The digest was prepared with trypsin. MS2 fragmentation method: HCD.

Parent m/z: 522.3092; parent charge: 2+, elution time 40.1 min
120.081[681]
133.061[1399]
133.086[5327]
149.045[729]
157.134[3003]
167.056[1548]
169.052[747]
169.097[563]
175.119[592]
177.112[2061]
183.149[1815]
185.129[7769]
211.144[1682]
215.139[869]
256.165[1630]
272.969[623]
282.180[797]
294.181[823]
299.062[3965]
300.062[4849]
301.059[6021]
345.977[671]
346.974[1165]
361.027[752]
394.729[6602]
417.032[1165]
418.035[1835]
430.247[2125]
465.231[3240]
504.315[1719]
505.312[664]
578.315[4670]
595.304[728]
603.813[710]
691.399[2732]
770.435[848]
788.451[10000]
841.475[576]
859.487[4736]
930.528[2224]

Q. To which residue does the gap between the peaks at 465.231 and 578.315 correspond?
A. Here the gap is 113.084, a match for leucine or isoleucine (L/I) with its residue mass of 113.084.

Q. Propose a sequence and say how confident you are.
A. LAAPLLGSSSK
Confidence: 0.99

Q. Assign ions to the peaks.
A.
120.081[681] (none)
133.061[1399] (none)
133.086[5327] (none)
149.045[729] (none)
157.134[3003] (a2)
167.056[1548] (none)
169.052[747] (none)
169.097[563] (AP internal)
175.119[592] (none)
177.112[2061] (none)
183.149[1815] (PL-CO internal)
185.129[7769] (b2)
211.144[1682] (PL internal)
215.139[869] (none)
256.165[1630] (b3)
272.969[623] (none)
282.180[797] (APL internal)
294.181[823] (none)
299.062[3965] (none)
300.062[4849] (none)
301.059[6021] (none)
345.977[671] (none)
346.974[1165] (none)
361.027[752] (none)
394.729[6602] (y8 2+)
417.032[1165] (none)
418.035[1835] (none)
430.247[2125] (y9 2+)
465.231[3240] (y5)
504.315[1719] (none)
505.312[664] (none)
578.315[4670] (y6)
595.304[728] (none)
603.813[710] (none)
691.399[2732] (y7)
770.435[848] (y8-H2O)
788.451[10000] (y8)
841.475[576] (y9-H2O)
859.487[4736] (y9)
930.528[2224] (y10)

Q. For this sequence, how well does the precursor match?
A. m/z (calc) = 522.3084; error = +1.5 ppm.

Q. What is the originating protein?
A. Ubiquitin carboxyl-terminal hydrolase 20 (USP20, Q9Y2K6), residues 96 to 106.